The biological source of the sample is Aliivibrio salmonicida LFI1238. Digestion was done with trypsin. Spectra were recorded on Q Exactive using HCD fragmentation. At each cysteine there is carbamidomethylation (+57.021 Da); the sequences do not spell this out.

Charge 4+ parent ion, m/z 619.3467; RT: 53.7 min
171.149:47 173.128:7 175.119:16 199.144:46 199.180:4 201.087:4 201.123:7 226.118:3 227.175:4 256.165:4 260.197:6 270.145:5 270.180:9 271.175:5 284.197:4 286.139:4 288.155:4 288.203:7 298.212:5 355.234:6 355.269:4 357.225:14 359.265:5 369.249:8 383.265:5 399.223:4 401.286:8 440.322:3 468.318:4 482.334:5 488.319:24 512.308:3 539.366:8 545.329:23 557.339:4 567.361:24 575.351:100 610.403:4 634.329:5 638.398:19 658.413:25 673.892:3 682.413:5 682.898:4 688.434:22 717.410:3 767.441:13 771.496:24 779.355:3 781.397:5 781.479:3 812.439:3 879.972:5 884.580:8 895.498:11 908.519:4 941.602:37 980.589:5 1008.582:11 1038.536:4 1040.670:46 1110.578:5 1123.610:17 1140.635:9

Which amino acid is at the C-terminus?
Arginine (R)

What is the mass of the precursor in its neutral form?
That works out to 2473.358 Da: (m/z − 1.00728) × 4.

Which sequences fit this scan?
RLSPIAEQLDKISDGYISSLLR - 99%

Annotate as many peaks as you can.
575.35 = y5, 488.32 = y4, 567.36 = b5, 688.43 = y6, 638.40 = b6, 1123.61 = b10, 175.12 = y1, 357.23 = b3, 767.44 = b7, 895.50 = b8, 1008.58 = b9, 539.37 = a5, 401.29 = y3, 173.13 = int(LS-CO), 201.12 = int(LS), 288.20 = y2, 270.15 = int(ISS-H2O), 980.59 = a9, 1110.58 = y10, 271.18 = y2-NH3, 199.18 = int(LL-CO), 201.09 = int(AE), 227.18 = int(LL), 682.90 = b12^2, 557.34 = y5-H2O, 610.40 = a6, 288.16 = int(ISS), 908.52 = y8, 673.89 = b12-H2O^2, 812.44 = b15^2, 717.41 = b13-H2O^2
Further peaks fit a co-eluting peptide: VVVGLLLGEVIK, charge 2, m/z 619.91; its peaks: 199.14 = b2, 260.20 = y2, 298.21 = b3, 355.23 = b4, 359.27 = y3, 468.32 = b5, 545.33 = y5, 658.41 = y6, 771.50 = y7, 884.58 = y8, 941.60 = y9, 1040.67 = y10